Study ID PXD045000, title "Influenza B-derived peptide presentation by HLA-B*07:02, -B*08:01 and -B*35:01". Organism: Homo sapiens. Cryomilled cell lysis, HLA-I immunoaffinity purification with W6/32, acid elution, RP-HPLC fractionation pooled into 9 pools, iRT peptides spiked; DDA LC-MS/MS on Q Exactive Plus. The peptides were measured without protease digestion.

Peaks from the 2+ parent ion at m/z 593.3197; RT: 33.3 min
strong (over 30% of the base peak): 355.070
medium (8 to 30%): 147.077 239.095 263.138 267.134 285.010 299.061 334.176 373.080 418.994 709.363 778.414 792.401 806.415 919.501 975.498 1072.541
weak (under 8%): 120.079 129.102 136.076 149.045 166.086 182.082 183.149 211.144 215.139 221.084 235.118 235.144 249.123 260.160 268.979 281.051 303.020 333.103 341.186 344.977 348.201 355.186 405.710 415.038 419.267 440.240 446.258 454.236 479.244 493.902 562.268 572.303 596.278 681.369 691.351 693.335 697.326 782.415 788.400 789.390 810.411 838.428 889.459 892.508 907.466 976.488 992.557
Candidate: LPHSKNEITF (firm)
Modified residues: none
Formula: C54H84N14O16
Theoretical neutral mass: 1184.6190 Da
Precursor mass error: +5.0 ppm
Share of listed intensity explained: 25%
Bond coverage: 6 of 9
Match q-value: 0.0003
Neutral mass: 1184.625 Da
Stretches of unproven order: S4-E7
Interpreted peaks:
166.086	y1
267.134	y2
838.428	y7
975.498	y8
1072.541	y9
211.144	b2
348.201	b3
806.415	b7
919.501	b8
249.123	y2-18
479.244	y8-18^2
788.400	b7-18
789.390	b7-17
183.149	a2
693.335	int(PHSKNE)
120.079	F immonium